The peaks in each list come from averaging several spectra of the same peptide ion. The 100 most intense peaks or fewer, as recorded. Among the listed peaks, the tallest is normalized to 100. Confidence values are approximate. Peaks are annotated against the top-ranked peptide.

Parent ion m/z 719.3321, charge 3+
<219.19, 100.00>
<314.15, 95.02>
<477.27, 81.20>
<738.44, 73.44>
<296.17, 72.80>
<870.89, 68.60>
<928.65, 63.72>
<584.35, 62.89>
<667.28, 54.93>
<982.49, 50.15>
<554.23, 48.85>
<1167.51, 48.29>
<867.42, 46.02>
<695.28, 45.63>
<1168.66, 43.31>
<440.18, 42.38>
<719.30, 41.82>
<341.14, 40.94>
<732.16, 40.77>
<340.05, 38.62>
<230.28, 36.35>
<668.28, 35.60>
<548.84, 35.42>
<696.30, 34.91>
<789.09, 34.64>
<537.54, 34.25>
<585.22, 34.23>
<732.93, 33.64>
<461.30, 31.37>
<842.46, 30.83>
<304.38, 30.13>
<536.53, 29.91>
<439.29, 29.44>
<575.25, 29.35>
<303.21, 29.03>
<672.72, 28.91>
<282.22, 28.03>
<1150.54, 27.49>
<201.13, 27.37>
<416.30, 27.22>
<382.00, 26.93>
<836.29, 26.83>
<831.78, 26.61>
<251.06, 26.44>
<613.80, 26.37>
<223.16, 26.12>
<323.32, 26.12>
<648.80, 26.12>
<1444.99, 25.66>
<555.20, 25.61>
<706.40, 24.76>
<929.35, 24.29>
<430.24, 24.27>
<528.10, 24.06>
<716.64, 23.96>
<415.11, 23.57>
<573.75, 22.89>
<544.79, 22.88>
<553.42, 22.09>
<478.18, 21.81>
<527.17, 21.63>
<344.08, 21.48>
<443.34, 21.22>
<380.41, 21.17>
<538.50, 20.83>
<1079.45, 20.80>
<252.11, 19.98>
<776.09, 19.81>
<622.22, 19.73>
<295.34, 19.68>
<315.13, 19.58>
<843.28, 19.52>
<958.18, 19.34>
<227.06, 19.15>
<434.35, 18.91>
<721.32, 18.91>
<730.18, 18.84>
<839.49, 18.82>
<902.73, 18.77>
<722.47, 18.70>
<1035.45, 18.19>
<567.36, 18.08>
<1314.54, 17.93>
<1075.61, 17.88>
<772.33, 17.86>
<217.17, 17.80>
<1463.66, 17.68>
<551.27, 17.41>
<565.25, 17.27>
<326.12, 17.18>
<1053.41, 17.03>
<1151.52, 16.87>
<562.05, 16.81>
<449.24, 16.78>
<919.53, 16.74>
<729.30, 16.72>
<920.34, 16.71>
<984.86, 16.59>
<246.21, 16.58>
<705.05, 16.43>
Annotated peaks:
mz,ion
219.19,y2 +SL
695.28,y6
842.46,y7 +F
340.05,b3 +NPQ
439.29,b4 +V
554.23,b5 +D
667.28,b6 +I
738.44,b7 +A
867.42,b8 +E
982.49,b9 +D
548.84,b10(2+) +N
1167.51,b11 +A
584.35,b11(2+)
1314.54,b12 +F
201.13,y2-18
575.25,b11-18(2+)
648.80,b12-18(2+)
843.28,y7 13C
1168.66,b11 13C
Proposed peptide: NPQVDIAEDNAFFPSEYSL [firm]
Bonds covered: 12 of 18
Species: Escherichia coli

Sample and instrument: Derived from Escherichia coli. Frag. method: HCD. Fragment masses are of low resolution, good to about 0.5 m/z.